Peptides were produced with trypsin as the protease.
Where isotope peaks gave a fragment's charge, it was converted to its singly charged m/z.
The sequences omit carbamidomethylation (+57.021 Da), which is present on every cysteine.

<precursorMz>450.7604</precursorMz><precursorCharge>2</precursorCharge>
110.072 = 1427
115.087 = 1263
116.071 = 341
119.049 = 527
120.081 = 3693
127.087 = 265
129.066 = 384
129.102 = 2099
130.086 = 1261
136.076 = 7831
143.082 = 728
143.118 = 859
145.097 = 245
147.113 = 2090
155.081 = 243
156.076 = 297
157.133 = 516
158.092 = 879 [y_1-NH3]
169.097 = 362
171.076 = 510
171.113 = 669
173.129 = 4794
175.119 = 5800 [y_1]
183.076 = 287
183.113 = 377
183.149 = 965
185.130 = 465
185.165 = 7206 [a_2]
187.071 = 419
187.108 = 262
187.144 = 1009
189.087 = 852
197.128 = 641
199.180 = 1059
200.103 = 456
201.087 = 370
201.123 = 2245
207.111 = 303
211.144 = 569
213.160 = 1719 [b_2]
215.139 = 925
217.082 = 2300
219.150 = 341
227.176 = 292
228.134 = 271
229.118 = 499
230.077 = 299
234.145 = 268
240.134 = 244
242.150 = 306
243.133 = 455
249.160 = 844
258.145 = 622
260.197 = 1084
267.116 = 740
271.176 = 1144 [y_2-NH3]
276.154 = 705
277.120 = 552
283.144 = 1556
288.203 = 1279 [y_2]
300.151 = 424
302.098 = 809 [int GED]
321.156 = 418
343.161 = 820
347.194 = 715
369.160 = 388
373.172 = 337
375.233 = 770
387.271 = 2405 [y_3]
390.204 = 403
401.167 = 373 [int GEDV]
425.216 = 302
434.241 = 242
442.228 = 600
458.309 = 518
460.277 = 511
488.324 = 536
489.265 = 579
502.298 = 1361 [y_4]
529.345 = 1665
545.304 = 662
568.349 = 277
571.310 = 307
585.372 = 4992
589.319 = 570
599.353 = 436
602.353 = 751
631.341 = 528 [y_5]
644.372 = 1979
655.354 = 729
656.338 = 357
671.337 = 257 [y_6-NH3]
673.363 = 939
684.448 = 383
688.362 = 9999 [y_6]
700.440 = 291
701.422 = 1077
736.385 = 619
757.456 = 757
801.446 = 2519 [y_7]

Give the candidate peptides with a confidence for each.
{"VLGEDVLR": "confident, 99%"}

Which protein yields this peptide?
Cation-transporting ATPase (LOC118280703, A0A9R0DY98, Spodoptera frugiperda), residues 640 to 647 (not unique: other genes encoding it, 3).

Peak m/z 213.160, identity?
At m/z 213.160: b_2, corresponding to the first 2 residues (VL), charge 1+.

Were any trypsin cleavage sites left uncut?
Zero missed sites.